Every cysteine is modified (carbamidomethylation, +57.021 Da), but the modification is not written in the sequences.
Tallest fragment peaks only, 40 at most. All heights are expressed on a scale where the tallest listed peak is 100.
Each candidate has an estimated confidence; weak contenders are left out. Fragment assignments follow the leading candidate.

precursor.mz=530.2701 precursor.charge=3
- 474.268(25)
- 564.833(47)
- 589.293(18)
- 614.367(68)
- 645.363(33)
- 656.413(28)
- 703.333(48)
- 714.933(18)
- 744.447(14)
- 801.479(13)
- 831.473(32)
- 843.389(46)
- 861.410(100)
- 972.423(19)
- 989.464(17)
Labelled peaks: [(474.27, "y4"), (589.29, "y5"), (703.33, "y6"), (843.39, "y8-H2O"), (861.41, "y8"), (989.46, "y9")]
Ranked matches:
* GSALSALQGTNDEIGR	90%
Molecular formula: C64H109N21O26
Calculated monoisotopic mass: 1587.7853 Da
Mass error: +2.0 ppm
Bond coverage: 5 of 15
Observed mass: 1587.788 Da
Residues the ladder does not order: G1-L7, G9-T10, E13-R16

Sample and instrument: Source species: Arabidopsis thaliana. For digestion, trypsin was used. Analysis was carried out on Q Exactive.